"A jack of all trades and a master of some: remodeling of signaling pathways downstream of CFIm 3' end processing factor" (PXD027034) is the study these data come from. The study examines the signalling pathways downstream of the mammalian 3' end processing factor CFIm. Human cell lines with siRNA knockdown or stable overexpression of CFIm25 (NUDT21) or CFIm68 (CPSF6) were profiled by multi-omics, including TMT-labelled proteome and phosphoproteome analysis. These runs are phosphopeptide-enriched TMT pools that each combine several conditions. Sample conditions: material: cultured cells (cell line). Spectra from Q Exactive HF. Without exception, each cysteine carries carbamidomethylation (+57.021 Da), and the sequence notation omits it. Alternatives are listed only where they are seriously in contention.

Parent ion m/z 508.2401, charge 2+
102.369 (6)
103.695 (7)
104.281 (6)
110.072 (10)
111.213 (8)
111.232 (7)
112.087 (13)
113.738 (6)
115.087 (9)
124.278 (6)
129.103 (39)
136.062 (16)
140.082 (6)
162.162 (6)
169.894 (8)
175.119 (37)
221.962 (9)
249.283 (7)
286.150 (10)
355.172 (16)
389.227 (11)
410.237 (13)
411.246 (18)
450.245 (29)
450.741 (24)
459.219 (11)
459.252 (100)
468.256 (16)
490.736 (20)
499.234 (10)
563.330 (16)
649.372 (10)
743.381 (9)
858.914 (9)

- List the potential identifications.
  ERS[+79.9663]PYKR, probability 99%

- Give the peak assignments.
  175.119 y1, 563.330 y4, 286.150 b2, 355.172 b3-H3PO4, 743.381 b6-H3PO4, 459.252 prec-H3PO4^2+, 499.234 prec-H2O^2+, 112.087 imm R-NH3

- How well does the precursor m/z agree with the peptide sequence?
  Theoretical m/z = 508.2397, thus error = +0.8 ppm.

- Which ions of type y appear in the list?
  y1 and y4.